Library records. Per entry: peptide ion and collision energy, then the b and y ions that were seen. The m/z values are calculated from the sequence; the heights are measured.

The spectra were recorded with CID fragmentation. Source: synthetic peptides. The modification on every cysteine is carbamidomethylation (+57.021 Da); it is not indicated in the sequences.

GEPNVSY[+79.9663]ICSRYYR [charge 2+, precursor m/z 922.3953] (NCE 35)
338.182[1] y2
497.235[2] b5
501.246[3] y3
630.765[1] y8(2+)
674.281[2] y9(2+)
723.815[4] y10(2+)
744.379[3] y5
780.837[22] y11(2+)
827.297[3] b7
829.363[100] y12(2+)
835.339[9] b13(2+)
904.409[15] y6
1017.493[3] y7
1260.523[3] y8
1343.545[1] b11
1347.555[7] y9
1446.624[1] y10
1506.608[1] b12
1669.672[2] b13

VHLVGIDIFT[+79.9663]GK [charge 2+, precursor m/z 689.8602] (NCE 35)
204.134[2] y2
237.135[83] b2
350.219[100] b3
367.713[2] b7(2+)
380.667[1] y6(2+)
385.148[6] y3
424.255[2] b8(2+)
437.210[1] y7(2+)
449.287[52] b4
465.720[1] y8(2+)
497.790[5] b9(2+)
506.309[21] b5
515.254[3] y9(2+)
532.217[11] y4
616.807[5] b11(2+)
619.393[41] b6
640.326[44] y11(2+)
645.301[37] y5
734.420[20] b7
760.328[27] y6
847.504[11] b8
873.412[15] y7
930.433[92] y8
994.572[15] b9
1029.502[65] y9
1142.586[84] y10
1175.586[1] b10
1232.608[3] b11

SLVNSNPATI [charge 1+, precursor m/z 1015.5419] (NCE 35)
401.239[12] y4
501.267[4] b5
515.282[6] y5
602.314[5] y6
615.310[18] b6
712.362[1] b7
716.357[5] y7
783.400[9] b8
815.426[16] y8
884.447[100] b9
928.510[4] y9

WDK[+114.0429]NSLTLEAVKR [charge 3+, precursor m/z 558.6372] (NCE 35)
175.119[5] y1
201.645[1] y3(2+)
237.163[4] y4(2+)
272.629[2] b3(2+)
302.114[10] b2
303.214[6] y2
329.651[1] b4(2+)
358.227[19] y6(2+)
402.282[14] y3
408.751[15] y7(2+)
429.709[5] b6(2+)
465.293[8] y8(2+)
473.319[36] y4
480.233[13] b7(2+)
508.809[12] y9(2+)
536.775[6] b8(2+)
544.251[100] b3
565.830[23] y10(2+)
601.296[5] b9(2+)
602.362[37] y5
636.815[2] b10(2+)
658.294[17] b4
686.349[1] b11(2+)
686.899[47] y11(2+)
715.446[26] y6
744.412[35] y12(2+)
745.326[37] b5
750.396[27] b12(2+)
816.494[23] y7
858.410[4] b6
929.578[2] y8
959.458[7] b7
1072.542[1] b8
1371.690[1] b11

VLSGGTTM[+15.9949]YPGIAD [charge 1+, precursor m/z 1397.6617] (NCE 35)
472.240[9] y5
515.282[2] b6
635.304[17] y6
763.365[7] b8
782.339[9] y7
883.387[6] y8
926.429[55] b9
984.434[1] y9
1023.482[2] b10
1041.456[2] y10
1080.503[8] b11
1098.477[12] y11
1185.509[21] y12
1193.587[100] b12
1264.624[68] b13

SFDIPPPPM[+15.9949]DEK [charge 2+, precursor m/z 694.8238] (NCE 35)
235.108[3] b2
350.135[30] b3
463.219[36] b4
520.260[1] y9(2+)
560.271[3] b5
651.308[1] y11(2+)
732.323[1] y6
829.376[6] y7
926.429[100] y8

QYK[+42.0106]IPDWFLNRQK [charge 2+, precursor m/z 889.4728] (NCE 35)
275.171[1] y2
431.272[3] y3
462.235[16] b3
487.243[3] b7(2+)
496.277[7] y7(2+)
545.315[6] y4
553.791[2] y8(2+)
575.319[14] b4
602.317[18] y9(2+)
617.319[4] b9(2+)
658.399[10] y5
672.372[3] b5
743.912[17] y11(2+)
787.398[12] b6
805.468[7] y6
816.420[10] b12(2+)
825.444[19] y12(2+)
973.478[3] b7
991.547[70] y7
1106.574[2] y8
1120.546[2] b8
1203.627[100] y9
1233.630[2] b9
1316.711[20] y10
1347.673[7] b10
1486.817[5] y11
1503.774[2] b11
1631.833[3] b12

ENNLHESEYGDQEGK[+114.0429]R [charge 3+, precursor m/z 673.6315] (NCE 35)
209.132[1] y2(2+)
244.093[4] b2
358.136[7] b3
366.193[8] y5(2+)
417.257[8] y2
423.707[14] y6(2+)
452.218[28] y7(2+)
471.220[3] b4
474.278[100] y3
477.202[2] b8(2+)
533.749[55] y8(2+)
558.733[7] b9(2+)
587.244[6] b10(2+)
598.271[3] y9(2+)
603.321[68] y4
608.279[5] b5
641.787[7] y10(2+)
644.757[20] b11(2+)
706.308[12] y11(2+)
708.787[8] b12(2+)
731.379[22] y5
737.321[4] b6
773.308[19] b13(2+)
774.837[42] y12(2+)
801.819[2] b14(2+)
824.353[2] b7
831.379[3] y13(2+)
846.406[14] y6
888.401[16] y14(2+)
903.428[29] y7
922.888[14] b15(2+)
945.422[2] y15(2+)
953.396[27] b8
1066.491[5] y8
1116.459[10] b9
1173.481[4] b10
1288.508[6] b11

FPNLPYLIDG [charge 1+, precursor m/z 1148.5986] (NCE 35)
472.255[10] b4
569.308[2] b5
677.350[72] y6
732.372[15] b6
790.435[13] y7
845.456[53] b7
904.477[5] y8
958.540[100] b8
1001.530[7] y9
1073.567[67] b9

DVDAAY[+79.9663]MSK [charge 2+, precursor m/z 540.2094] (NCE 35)
215.103[22] b2
234.145[2] y2
330.130[17] b3
365.185[6] y3
401.167[22] b4
433.162[9] y7(2+)
472.204[17] b5
482.696[4] y8(2+)
608.215[29] y4
679.252[33] y5
715.233[6] b6
750.289[25] y6
846.274[6] b7
865.316[100] y7
933.306[9] b8

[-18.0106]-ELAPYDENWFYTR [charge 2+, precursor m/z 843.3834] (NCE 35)
276.167[2] y2
439.230[9] y3
556.277[2] b5
586.298[15] y4
695.807[100] y10(2+)
731.325[13] y11(2+)
772.378[5] y5
800.346[3] b7
886.421[5] y6
914.389[1] b8
1015.463[3] y7
1100.468[13] b9
1130.490[5] y8
1247.537[5] b10
1410.600[3] b11

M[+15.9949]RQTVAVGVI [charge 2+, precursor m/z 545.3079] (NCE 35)
231.170[1] y2
288.192[5] y3
387.260[3] y4
401.716[2] b7(2+)
430.226[29] b8(2+)
432.202[2] b3
458.297[5] y5
471.790[18] y9(2+)
479.761[100] b9(2+)
632.318[6] b5
703.356[5] b6
802.424[15] b7
859.445[15] b8
958.514[3] b9

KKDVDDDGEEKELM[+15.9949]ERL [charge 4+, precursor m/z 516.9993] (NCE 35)
288.203[3] y2
293.663[6] b5(2+)
339.186[3] y5(2+)
351.177[11] b6(2+)
355.187[2] y8(3+)
372.224[3] b3
403.707[3] y6(2+)
408.690[20] b7(2+)
417.246[12] y3
437.201[2] b8(2+)
455.550[5] y11(3+)
463.544[3] b12(3+)
467.755[9] y7(2+)
471.293[5] b4
493.893[5] y12(3+)
501.722[28] b9(2+)
532.276[44] y8(2+)
564.281[11] y4
565.258[6] y14(3+)
566.244[5] b10(2+)
586.320[6] b5
593.265[8] b15(3+)
596.798[16] y9(2+)
603.600[2] y15(3+)
625.308[100] y10(2+)
630.291[3] b11(2+)
645.298[3] b16(3+)
646.298[16] y16(3+)
677.365[8] y5
682.822[52] y11(2+)
694.812[2] b12(2+)
701.346[8] b6
740.335[33] y12(2+)
797.849[2] y13(2+)
806.408[3] y6
816.373[3] b7

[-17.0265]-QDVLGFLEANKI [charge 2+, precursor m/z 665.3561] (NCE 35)
260.197[8] y2
326.135[3] b3
374.240[4] y3
439.219[15] b4
445.277[13] y4
446.250[2] y8(2+)
496.240[23] b5
502.792[11] y9(2+)
552.327[5] y10(2+)
574.320[22] y5
599.809[55] b11(2+)
643.309[100] b6
687.404[39] y6
756.393[29] b7
834.472[5] y7
885.435[19] b8
891.493[29] y8
956.472[11] b9
1004.578[3] y9
1070.515[10] b10
1198.610[22] b11